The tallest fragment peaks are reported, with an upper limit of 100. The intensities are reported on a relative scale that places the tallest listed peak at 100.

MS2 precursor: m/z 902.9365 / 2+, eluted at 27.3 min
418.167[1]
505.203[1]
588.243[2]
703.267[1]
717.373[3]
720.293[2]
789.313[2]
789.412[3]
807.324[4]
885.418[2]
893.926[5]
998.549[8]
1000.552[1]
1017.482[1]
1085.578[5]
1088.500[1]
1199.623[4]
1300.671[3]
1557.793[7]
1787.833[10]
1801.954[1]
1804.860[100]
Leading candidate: SC(+57.02)LGSTNSPLANDEVLK (90%)
Modifications: carbamidomethylation on C2; Elemental formula: C74H125N21O29S; Calculated mass: 1803.8673 Da; Precursor error: -4.9 ppm; Share of listed intensity explained: 89%; Bond coverage: 7 of 16; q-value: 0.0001; Residues whose order the peaks leave open: S1-C2, L3-G4, P9-A11, N12-K17
Ions assigned: 717.373 (y6); 998.549 (y9); 1085.578 (y10); 1199.623 (y11); 1300.671 (y12); 1557.793 (y15); 418.167 (b4); 505.203 (b5); 720.293 (b7); 807.324 (b8); 1088.500 (b11); 588.243 (b6-18); 703.267 (b7-17); 789.313 (b8-18); 893.926 (precursor-18^2); 1804.860 (precursor)

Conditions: The biological source of the sample is Periconia digitata. Sample conditions: strain: Y3 (CNCM I-4278); material: mycelium. Protein digestion was performed with trypsin. Mass spectrometer used: timsTOF Pro.